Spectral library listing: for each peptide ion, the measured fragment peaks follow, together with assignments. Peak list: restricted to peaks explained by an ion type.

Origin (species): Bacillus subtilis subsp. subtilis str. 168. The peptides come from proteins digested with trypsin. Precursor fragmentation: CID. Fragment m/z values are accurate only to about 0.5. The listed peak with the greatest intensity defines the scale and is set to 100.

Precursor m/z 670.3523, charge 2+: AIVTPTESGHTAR
284.12	10	b3
347.20	3	y3
367.22	2	b4-H2O
385.25	13	b4
386.25	2	b4 13C
429.77	3	y8^2
464.30	2	b5-H2O
478.33	38	y9^2
482.30	2	b5
484.21	2	y4
528.81	51	y10^2
541.35	3	y5
569.37	8	y11-H2O^2
578.34	40	y11^2
610.34	8	y6-H2O
628.35	10	y6
635.15	10	y12^2
661.42	41	precursor-H2O^2
712.51	4	b7
757.41	3	y7
858.51	4	y8
937.52	3	y9-H2O
955.50	100	y9
956.50	16	y9 13C
993.50	3	b10
1056.58	27	y10
1057.58	6	y10 13C
1155.64	6	y11
ID confidence: 0.99